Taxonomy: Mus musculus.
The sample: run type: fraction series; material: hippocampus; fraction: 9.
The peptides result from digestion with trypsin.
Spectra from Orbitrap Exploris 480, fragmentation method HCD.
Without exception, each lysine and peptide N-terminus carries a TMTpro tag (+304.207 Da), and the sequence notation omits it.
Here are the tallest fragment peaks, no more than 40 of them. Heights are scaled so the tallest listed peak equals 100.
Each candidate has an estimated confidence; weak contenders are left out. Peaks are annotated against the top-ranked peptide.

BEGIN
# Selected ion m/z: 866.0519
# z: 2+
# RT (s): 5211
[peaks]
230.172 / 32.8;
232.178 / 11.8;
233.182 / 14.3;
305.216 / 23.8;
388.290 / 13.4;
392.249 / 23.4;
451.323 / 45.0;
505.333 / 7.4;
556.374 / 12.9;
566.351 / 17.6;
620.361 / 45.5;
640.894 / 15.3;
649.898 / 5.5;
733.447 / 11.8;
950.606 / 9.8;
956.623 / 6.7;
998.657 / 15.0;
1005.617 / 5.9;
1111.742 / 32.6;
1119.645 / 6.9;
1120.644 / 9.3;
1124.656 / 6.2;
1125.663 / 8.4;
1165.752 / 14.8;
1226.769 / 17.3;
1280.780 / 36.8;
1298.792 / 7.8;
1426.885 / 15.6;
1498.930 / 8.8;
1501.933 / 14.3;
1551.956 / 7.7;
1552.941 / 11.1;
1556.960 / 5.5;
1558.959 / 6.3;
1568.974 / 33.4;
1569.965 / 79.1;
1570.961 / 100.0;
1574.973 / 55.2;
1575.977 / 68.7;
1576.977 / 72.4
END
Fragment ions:
  620.361 b3
  451.323 y1
  1280.780 b6
  1111.742 y4
  305.216 tag ion
  392.249 b1
  566.351 y2
  1226.769 y5
  640.894 b6^2
  998.657 y3
  1165.752 b5
  556.374 y4^2
  733.447 b4
  505.333 b2
Proposed peptides:
1. SIDLKDK, 80%
2. SLDLKDK, 20%